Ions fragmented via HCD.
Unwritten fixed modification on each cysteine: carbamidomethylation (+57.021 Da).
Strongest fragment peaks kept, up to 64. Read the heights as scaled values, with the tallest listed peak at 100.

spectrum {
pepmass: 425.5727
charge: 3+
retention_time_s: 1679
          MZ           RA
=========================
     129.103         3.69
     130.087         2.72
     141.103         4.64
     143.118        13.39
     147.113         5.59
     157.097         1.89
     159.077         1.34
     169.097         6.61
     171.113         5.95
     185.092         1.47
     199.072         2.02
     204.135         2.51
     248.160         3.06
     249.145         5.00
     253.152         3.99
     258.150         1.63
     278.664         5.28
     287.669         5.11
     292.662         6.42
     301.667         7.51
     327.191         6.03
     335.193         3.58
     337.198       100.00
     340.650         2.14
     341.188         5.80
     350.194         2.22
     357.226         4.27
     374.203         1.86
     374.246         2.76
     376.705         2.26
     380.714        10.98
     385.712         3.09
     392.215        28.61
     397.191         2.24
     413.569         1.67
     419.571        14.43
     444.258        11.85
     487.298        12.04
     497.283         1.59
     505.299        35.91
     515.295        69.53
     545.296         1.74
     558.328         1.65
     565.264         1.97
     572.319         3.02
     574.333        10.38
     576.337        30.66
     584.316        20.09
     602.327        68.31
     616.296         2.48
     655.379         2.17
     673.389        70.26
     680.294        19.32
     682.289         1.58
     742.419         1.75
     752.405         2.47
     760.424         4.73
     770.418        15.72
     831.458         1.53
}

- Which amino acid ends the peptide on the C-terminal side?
  Lysine [K].

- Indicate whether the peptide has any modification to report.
  Negative.

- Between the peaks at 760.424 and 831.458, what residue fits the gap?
  The two peaks differ by 71.034; this matches alanine (A), residue mass 71.037.

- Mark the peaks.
  147.113: y1, 248.160: y2, 335.193: y3, 392.215: y4, 505.299: y5, 253.152: y5²⁺, 576.337: y6, 673.389: y7, 337.198: y7²⁺, 760.424: y8, 380.714: y8²⁺, 831.458: y9, 357.226: b3, 444.258: b4, 515.295: b5, 258.150: b5²⁺, 602.327: b6, 301.667: b6²⁺, 350.194: b7²⁺, 770.418: b8, 385.712: b8²⁺, 129.103: y1-H2O, 130.087: y1-NH3, 374.203: y4-H2O, 558.328: y6-H2O, 655.379: y7-H2O, 497.283: b5-H2O, 249.145: b5-H2O²⁺, 584.316: b6-H2O, 292.662: b6-H2O²⁺, 341.188: b7-H2O²⁺, 752.405: b8-H2O, 376.705: b8-H2O²⁺, 487.298: a5, 574.333: a6, 742.419: a8, 419.571: precursor-H2O³⁺, 141.103: internal-PA-CO, 143.118: internal-LG-CO, 157.097: internal-SP-CO, 159.077: internal-SA, 169.097: internal-PA, 171.113: internal-LG, 185.092: internal-SP

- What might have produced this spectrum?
  RSLSASPALGSTK
Estimated probability: 99%

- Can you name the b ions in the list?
  b3, b4, b5, b6, b7 and b8.

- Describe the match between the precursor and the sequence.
  The error is -2.1 ppm, given a calculated m/z of 425.5736.

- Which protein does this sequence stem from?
  NAD kinase (NADK, O95544), residues 45 to 57.

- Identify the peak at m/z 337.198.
  That peak, m/z 337.198, is y7²⁺: the last 7 residues (PALGSTK), charge 2+.